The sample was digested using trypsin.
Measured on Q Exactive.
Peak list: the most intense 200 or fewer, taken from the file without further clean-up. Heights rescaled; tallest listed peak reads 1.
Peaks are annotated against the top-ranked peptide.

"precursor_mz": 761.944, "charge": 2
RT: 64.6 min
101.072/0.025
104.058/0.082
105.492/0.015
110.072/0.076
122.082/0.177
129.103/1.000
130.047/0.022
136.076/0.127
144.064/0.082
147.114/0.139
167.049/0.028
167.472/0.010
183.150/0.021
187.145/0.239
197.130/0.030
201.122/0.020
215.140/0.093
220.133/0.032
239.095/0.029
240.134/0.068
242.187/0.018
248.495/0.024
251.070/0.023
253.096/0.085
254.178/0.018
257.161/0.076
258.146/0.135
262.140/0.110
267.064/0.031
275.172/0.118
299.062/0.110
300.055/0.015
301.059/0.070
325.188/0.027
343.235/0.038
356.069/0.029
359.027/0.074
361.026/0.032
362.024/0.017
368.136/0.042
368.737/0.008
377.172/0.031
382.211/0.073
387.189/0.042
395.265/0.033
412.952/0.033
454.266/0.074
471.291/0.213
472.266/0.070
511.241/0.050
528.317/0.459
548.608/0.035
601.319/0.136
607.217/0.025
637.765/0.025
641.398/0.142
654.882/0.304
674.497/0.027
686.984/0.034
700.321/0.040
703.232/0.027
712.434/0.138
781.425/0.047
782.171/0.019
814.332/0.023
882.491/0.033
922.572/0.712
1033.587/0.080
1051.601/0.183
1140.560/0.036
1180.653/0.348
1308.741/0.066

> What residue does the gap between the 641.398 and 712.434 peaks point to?
The observed gap, 71.036, agrees with the residue mass of alanine (A), 71.037.

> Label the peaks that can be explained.
| m/z | ion |
|---|---|
| 101.072 | immonium Q |
| 129.103 | y1-H2O |
| 147.114 | y1 |
| 187.145 | a2 |
| 197.130 | b2-H2O |
| 215.140 | b2 |
| 242.187 | internal LK |
| 257.161 | y2-H2O |
| 258.146 | y2-NH3 |
| 275.172 | y2 |
| 325.188 | internal PVQ |
| 343.235 | b3 |
| 382.211 | internal GPVQ |
| 387.189 | internal KEE |
| 395.265 | internal PLAI |
| 454.266 | b4-H2O |
| 471.291 | y4 |
| 528.317 | y5 |
| 601.319 | b5 |
| 641.398 | y6 |
| 654.882 | y12++ |
| 712.434 | y7 |
| 882.491 | b8 |
| 922.572 | y9 |
| 1033.587 | y10-H2O |
| 1051.601 | y10 |
| 1180.653 | y11 |
| 1308.741 | y12 |

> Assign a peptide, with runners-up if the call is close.
TLKEEPLAIGPVQK - almost certain